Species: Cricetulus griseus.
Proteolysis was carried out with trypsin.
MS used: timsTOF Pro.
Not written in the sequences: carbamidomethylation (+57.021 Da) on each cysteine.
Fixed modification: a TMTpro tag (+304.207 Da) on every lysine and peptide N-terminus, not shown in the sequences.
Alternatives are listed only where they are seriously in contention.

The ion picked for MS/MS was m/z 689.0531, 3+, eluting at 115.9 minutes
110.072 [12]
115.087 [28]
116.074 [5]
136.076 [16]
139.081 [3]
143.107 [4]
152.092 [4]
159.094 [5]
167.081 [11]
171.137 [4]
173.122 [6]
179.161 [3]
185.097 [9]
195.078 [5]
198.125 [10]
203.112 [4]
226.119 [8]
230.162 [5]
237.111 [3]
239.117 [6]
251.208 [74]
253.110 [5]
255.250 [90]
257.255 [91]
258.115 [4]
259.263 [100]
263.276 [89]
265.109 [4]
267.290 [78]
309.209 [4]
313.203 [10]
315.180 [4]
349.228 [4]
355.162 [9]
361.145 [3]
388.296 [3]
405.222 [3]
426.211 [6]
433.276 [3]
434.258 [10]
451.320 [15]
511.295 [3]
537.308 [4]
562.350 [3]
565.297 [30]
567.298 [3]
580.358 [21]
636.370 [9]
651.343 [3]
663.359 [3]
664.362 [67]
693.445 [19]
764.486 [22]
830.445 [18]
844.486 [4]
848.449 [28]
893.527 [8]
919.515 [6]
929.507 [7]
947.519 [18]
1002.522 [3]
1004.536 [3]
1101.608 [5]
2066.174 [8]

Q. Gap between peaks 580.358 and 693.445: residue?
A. Observed difference: 113.087. Matching residue: leucine or isoleucine (L/I). Residue mass: 113.084.

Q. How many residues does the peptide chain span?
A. Residue count: 13.

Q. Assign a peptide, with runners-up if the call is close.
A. EMVPSVPQEALEK
Reliability: near certain, 99%

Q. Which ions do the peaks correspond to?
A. 355.162 -> int(PQE) | 434.258 -> b1 | 451.320 -> y1 | 511.295 -> y6^2 | 537.308 -> a2 | 562.350 -> y2-18 | 565.297 -> b2 | 580.358 -> y2 | 636.370 -> a3 | 664.362 -> b3 | 693.445 -> y3 | 764.486 -> y4 | 830.445 -> b5-18 | 848.449 -> b5 | 893.527 -> y5 | 929.507 -> b6-18 | 947.519 -> b6 | 1101.608 -> y7-17

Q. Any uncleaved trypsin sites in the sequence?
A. The peptide contains none.

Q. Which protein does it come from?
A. von Willebrand factor A domain-containing protein 8 (Vwa8, G3HGT4), residues 621 to 633 (not unique: other genes encoding it, 1).

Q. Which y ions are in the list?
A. y1, y2, y3, y4, y5 and y6.